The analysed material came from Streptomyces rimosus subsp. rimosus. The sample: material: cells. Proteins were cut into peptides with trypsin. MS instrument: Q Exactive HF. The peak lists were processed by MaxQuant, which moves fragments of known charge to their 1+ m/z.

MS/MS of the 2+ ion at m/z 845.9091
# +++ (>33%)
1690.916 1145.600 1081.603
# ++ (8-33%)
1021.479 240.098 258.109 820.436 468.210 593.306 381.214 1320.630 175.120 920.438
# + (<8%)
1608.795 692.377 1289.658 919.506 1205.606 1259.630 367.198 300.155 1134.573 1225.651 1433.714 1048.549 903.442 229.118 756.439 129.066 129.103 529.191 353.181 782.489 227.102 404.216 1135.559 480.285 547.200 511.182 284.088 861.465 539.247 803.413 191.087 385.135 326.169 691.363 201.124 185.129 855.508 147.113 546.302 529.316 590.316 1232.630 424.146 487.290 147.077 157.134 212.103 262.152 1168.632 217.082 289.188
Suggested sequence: EQLDALTDNTSVDAAK (prob. 99%)
Calculated monoisotopic mass: 1689.8057 Da
Explained intensity: 27%
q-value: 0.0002
Protein match: ATP synthase subunit delta (atpH, A0ABY3YYH3)
Protein's organism: Streptomyces rimosus
Precursor neutral mass: 1689.804 Da
Order taken from the database: E1-Q2, D8-N9, S11-V12
Peaks accounted for: y1 at 147.113 | y3 at 289.188 | y4 at 404.216 | y6 at 590.316 | y7 at 691.363 | y9 at 920.438 | y10 at 1021.479 | y11 at 1134.573 | y12 at 1205.606 | y13 at 1320.630 | y14 at 1433.714 | b2 at 258.109 | y1-H2O at 129.103 | y2-NH3 at 201.124 | b2-H2O at 240.098 | b3-H2O at 353.181 | b4-H2O at 468.210 | b5-H2O at 539.247 | LDA internal at 300.155